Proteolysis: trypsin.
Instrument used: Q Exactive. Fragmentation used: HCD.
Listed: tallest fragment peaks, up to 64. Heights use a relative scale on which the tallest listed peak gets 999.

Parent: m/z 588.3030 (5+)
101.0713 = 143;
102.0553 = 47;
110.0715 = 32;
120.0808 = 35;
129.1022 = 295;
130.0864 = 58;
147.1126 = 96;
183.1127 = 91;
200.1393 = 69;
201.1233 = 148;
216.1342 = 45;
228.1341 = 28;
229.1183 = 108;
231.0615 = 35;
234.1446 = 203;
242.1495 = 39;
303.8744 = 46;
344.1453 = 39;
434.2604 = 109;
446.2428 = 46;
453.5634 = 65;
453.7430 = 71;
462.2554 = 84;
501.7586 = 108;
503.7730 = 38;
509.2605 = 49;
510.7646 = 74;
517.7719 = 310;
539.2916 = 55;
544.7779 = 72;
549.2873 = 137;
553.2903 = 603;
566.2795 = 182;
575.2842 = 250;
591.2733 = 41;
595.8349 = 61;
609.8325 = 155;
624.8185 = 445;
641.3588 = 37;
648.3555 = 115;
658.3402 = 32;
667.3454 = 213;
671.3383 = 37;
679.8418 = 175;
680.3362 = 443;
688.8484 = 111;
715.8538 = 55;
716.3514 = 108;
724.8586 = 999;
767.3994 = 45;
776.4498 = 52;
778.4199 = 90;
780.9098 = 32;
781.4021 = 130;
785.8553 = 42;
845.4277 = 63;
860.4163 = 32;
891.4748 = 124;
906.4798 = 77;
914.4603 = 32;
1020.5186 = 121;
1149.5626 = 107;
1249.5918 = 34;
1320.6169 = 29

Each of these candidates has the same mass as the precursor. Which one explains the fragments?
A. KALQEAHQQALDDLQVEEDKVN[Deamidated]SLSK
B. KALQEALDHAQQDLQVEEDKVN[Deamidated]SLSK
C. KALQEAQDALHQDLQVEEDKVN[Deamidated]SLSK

Candidate A.

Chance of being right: 0.99
Peak assignments:
101.0713	immonium Q
102.0553	immonium E
110.0715	immonium H
129.1022	y1-H2O
130.0864	y1-NH3
147.1126	y1
183.1127	b2-NH3
200.1393	b2
201.1233	int(SL)
216.1342	y2-H2O
228.1341	int(QV)
229.1183	int(LD)
231.0615	int(DD)
234.1446	y2
242.1495	int(LQ)
344.1453	int(LDD)
434.2604	y4
446.2428	y8²⁺
453.7430	b8²⁺
501.7586	y9-H2O²⁺
509.2605	b9-NH3²⁺
510.7646	y9²⁺
517.7719	b9²⁺
544.7779	b10-NH3²⁺
549.2873	y5
553.2903	b10²⁺
566.2795	y10-H2O²⁺
575.2842	y10²⁺
609.8325	b11²⁺
624.8185	y11²⁺
641.3588	b6
648.3555	y6
658.3402	b12-H2O²⁺
667.3454	b12²⁺
679.8418	y12-H2O²⁺
680.3362	y12-NH3²⁺
688.8484	y12²⁺
715.8538	b13-H2O²⁺
716.3514	b13-NH3²⁺
724.8586	b13²⁺
776.4498	y7
778.4199	b7
781.4021	b14²⁺
845.4277	b15²⁺
860.4163	y15²⁺
891.4748	y8
906.4798	b8
1020.5186	y9
1149.5626	y10